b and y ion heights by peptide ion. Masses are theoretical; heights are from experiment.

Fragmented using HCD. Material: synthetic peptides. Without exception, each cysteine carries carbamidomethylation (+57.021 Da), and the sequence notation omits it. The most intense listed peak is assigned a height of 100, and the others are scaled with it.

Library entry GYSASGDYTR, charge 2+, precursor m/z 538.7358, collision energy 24
175.119 2 = y1+
221.092 49 = b2+
276.167 3 = y2+
308.124 29 = b3+
349.659 4 = y6++
379.161 5 = b4+
385.177 1 = y7++
428.693 15 = y8++
439.230 8 = y3+
466.193 6 = b5+
510.225 3 = y9++
523.215 1 = b6+
554.257 7 = y4+
611.278 46 = y5+
638.242 1 = b7+
698.310 97 = y6+
769.348 44 = y7+
801.305 1 = b8+
856.380 100 = y8+
902.353 1 = b9+

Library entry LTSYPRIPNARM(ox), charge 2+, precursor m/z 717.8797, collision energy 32
166.053 8 = y1+
215.139 3 = b2+
437.240 1 = y7++
604.287 3 = y5+
635.357 10 = b11++
718.388 100 = b6+
831.472 3 = b7+
1042.568 2 = b9+
1113.605 2 = b10+

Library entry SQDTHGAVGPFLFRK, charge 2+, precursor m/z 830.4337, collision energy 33
147.113 14 = y1+
216.098 17 = b2+
331.125 15 = b3+
432.173 9 = b4+
569.231 17 = b5+
614.851 34 = y11++
626.253 15 = b6+
665.375 15 = y12++
697.290 23 = b7+
722.888 9 = y13++
757.381 9 = b14++
796.358 22 = b8+
807.488 14 = y6+
853.380 8 = b9+
864.509 65 = y7+
963.577 45 = y8+
1034.615 26 = y9+
1091.636 100 = y10+
1228.695 28 = y11+
1444.770 11 = y13+

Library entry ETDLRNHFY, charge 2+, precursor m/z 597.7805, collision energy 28
182.081 13 = y1+
231.098 3 = b2+
329.150 45 = y2+
346.124 4 = b3+
425.222 24 = y6++
433.709 79 = b7++
466.208 4 = y3+
482.735 8 = y7++
507.244 71 = b8++
533.259 13 = y8++
580.251 22 = y4+
615.310 6 = b5+
729.353 17 = b6+
736.353 10 = y5+
866.411 100 = b7+
964.464 19 = y7+
1013.480 3 = b8+

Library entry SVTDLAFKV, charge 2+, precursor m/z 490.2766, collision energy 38
118.086 20 = y1+
187.108 90 = b2+
246.181 100 = y2+
288.155 8 = b3+
393.250 45 = y3+
403.182 6 = b4+
464.287 23 = y4+
577.371 22 = y5+
692.398 11 = y6+
793.445 32 = y7+

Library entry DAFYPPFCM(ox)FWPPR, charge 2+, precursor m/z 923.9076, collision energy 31
175.119 3 = y1+
187.071 11 = b2+
272.172 3 = y2+
334.140 49 = b3+
369.224 32 = y3+
497.203 3 = b4+
555.304 2 = y4+
627.283 10 = y9++
675.810 100 = y10++
702.372 1 = y5+
757.341 3 = y11++
1009.438 3 = y7+
1145.443 1 = b9+
1156.507 1 = y8+
1253.559 11 = y9+
1350.612 39 = y10+
1513.676 1 = y11+

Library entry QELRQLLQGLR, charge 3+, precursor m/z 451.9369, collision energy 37
175.119 62 = y1+
258.108 2 = b2+
288.203 7 = y2+
345.224 56 = y3+
414.259 1 = y7++
441.264 1 = b7++
473.283 100 = y4+
492.309 5 = y8++
527.294 34 = b4+
548.851 43 = y9++
586.367 46 = y5+
613.372 16 = y10++
655.352 8 = b5+
699.451 10 = y6+
768.436 6 = b6+
827.510 9 = y7+
881.520 3 = b7+

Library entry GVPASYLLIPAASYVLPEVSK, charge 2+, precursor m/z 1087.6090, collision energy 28
234.145 2 = y2+
325.187 1 = b4+
333.213 1 = y3+
559.309 19 = y5+
575.282 2 = b6+
672.393 7 = y6+
688.366 8 = b7+
771.461 2 = y7+
801.451 22 = b8+
914.535 21 = b9+
1009.564 5 = y19++
1092.594 2 = y10+
1163.631 4 = y11+
1260.683 100 = y12+
1373.767 21 = y13+
1486.852 12 = y14+
1599.936 5 = y15+

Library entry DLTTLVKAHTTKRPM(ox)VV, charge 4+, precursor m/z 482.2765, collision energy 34
118.086 100 = y1+
217.155 7 = y2+
229.118 83 = b2+
330.166 10 = b3+
373.223 2 = y6++
423.747 20 = y7++
428.580 4 = y11+++
437.254 9 = b12+++
461.243 10 = y4+
461.603 12 = y12+++
474.271 25 = y8++
499.297 40 = y13+++
521.639 11 = b14+++
532.980 53 = y14+++
542.800 25 = y9++
544.298 5 = b5+
566.663 83 = y15+++
578.319 36 = y10++
617.344 10 = y5+
642.366 71 = y11++
643.366 21 = b6+
691.900 94 = y12++
733.428 6 = b13++
745.439 16 = y6+
748.443 87 = y13++
798.966 19 = y14++
846.487 19 = y7+
947.534 14 = y8+
1084.593 7 = y9+
1155.630 5 = y10+

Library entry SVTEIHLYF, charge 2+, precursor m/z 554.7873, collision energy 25
166.086 25 = y1+
187.108 43 = b2+
288.155 5 = b3+
329.150 6 = y2+
390.716 1 = b7++
417.198 1 = b4+
442.234 1 = y3+
461.737 11 = y7++
472.248 3 = b8++
511.271 1 = y8++
579.293 9 = y4+
667.341 3 = b6+
692.377 10 = y5+
780.425 9 = b7+
821.419 9 = y6+
922.467 100 = y7+
943.488 14 = b8+

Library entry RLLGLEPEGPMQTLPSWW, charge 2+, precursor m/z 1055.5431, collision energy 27
391.176 17 = y2+
553.382 9 = b5+
575.261 100 = y4+
682.425 35 = b6+
688.345 10 = y5+
711.874 15 = b13++
768.416 10 = b14++
908.520 9 = b8+
953.498 3 = b17++
965.541 3 = b9+
1321.693 4 = b12+
1422.741 6 = b13+
1428.662 4 = y12+
1535.825 54 = b14+

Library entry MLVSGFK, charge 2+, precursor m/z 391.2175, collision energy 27
147.113 10 = y1+
245.132 30 = b2+
269.155 1 = y5++
294.181 9 = y2+
325.697 1 = y6++
344.200 2 = b3+
351.203 13 = y3+
438.235 44 = y4+
537.303 100 = y5+
650.387 45 = y6+

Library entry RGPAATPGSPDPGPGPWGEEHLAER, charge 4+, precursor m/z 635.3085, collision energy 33
175.119 12 = y1+
252.133 2 = y6+++
277.656 2 = b6++
304.162 3 = y2+
313.174 3 = y5++
354.693 3 = b8++
375.199 13 = y3+
377.696 3 = y6++
382.220 5 = b4+
398.209 3 = b9++
408.532 4 = y10+++
442.217 2 = y7++
453.257 14 = b5+
459.890 22 = y12+++
470.728 4 = y8++
478.897 4 = y13+++
488.283 8 = y4+
511.248 56 = y14+++
549.590 2 = y15+++
554.305 61 = b6+
563.767 4 = y9++
581.286 1 = b13++
581.941 6 = y16+++
612.294 22 = y10++
625.342 8 = y5+
640.805 17 = y11++
662.310 4 = y19+++
689.331 50 = y12++
708.379 17 = b8+
717.842 32 = y13++
754.384 8 = y6+
766.368 100 = y14++
795.411 48 = b9+
823.882 7 = y15++
872.408 10 = y16++
883.427 4 = y7+
940.448 11 = y8+
1007.490 15 = b11+
1126.528 3 = y9+
1161.565 2 = b13+
1223.580 5 = y10+
1280.602 4 = y11+
1377.655 2 = y12+
1434.676 2 = y13+

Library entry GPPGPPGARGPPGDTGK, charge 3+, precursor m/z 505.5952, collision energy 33
147.113 5 = y1+
155.081 24 = b2+
204.134 4 = y2+
252.134 3 = b3+
305.182 9 = y3+
309.156 3 = b4+
420.209 1 = y4+
477.230 1 = y5+
503.261 1 = b6+
555.289 6 = y12++
560.283 1 = b7+
574.283 4 = y6+
603.815 24 = y13++
605.802 1 = b14++
632.326 25 = y14++
671.336 5 = y7+
680.852 100 = y15++
728.357 2 = y8+
1109.570 2 = y12+